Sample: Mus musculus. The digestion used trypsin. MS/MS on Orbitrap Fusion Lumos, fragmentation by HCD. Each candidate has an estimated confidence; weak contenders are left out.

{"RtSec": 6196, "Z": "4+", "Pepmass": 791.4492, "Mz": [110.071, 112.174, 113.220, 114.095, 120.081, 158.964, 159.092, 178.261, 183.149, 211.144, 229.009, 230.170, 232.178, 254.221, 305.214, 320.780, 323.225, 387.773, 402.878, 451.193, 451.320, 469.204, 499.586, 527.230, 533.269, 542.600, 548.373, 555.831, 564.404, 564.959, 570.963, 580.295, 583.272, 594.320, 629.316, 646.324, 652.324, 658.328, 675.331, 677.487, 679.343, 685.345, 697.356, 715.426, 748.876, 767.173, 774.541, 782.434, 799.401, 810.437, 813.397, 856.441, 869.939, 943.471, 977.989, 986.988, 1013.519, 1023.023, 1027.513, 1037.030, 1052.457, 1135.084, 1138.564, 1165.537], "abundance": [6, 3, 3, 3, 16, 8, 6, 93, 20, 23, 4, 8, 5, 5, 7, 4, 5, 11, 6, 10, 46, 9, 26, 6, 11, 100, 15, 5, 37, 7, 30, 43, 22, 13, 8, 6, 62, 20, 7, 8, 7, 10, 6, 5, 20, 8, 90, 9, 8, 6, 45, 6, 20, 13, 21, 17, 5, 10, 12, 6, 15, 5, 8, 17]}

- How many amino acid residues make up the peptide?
  It contains 23 residues.

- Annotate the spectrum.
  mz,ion
451.320,y1 +K(tmtpro)
564.404,y2 +L
677.487,y3 +L
774.541,y4 +P
387.773,y4++
594.320,b8++
748.876,b11++ +HGD
499.586,b11+++
813.397,b12++ +E
542.600,b12+++
869.939,b13++ +I
580.295,b13+++
943.471,b14++ +F
629.316,b14+++
986.988,b15++ +S
658.328,b15+++
1138.564,b18++ +VFG
977.989,b15-H2O++
1027.513,b16-H2O++
183.149,internal IP-CO
211.144,internal IP
110.071,imm. H
120.081,imm. F
305.214,intact tag

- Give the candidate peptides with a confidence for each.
  - (tmtpro)-RPQTVEGDHGDEIFSVFGIPLLK(tmtpro) (prob. 90%)

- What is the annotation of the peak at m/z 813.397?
  The peak at m/z 813.397 is b12++: the first 12 residues (RPQTVEGDHGDE), charge 2+.

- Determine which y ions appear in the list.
  y1, y2, y3 and y4.